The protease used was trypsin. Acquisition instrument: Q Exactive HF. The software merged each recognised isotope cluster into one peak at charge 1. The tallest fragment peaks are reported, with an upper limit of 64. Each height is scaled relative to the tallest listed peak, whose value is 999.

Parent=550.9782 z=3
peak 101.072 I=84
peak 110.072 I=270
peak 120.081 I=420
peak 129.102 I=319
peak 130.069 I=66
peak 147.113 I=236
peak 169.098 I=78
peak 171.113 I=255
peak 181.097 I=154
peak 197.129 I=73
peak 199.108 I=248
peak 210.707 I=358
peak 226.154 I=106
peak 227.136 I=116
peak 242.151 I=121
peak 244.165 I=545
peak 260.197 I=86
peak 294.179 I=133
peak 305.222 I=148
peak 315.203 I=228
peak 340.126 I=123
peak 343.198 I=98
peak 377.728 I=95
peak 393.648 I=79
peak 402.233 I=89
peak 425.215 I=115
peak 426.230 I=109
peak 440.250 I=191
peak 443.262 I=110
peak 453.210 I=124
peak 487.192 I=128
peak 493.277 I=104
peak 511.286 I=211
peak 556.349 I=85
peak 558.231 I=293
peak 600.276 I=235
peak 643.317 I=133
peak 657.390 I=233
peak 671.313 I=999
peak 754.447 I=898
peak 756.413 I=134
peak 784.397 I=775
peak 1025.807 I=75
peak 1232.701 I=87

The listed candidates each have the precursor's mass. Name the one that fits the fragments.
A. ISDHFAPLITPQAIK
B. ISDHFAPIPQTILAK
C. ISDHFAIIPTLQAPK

C

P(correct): 99%
Assigned peaks: 101.072 [immonium Q], 110.072 [immonium H], 120.081 [immonium F], 129.102 [y1-H2O+], 147.113 [y1+], 169.098 [int(AP)], 171.113 [int(PT-CO)], 181.097 [int(PT-H2O)], 199.108 [int(PT)], 226.154 [y2-H2O+], 227.136 [y2-NH3+], 242.151 [int(LQ)], 244.165 [y2+], 315.203 [y3+], 340.126 [int(SDH)], 343.198 [int(TLQ)], 377.728 [y7++], 425.215 [a4+], 426.230 [y4-NH3+], 440.250 [int(PTLQ)], 443.262 [y4+], 453.210 [b4+], 487.192 [int(SDHF)], 511.286 [int(PTLQA)], 556.349 [y5+], 600.276 [b5+], 643.317 [a6+], 657.390 [y6+], 671.313 [b6+], 754.447 [y7+], 784.397 [b7+]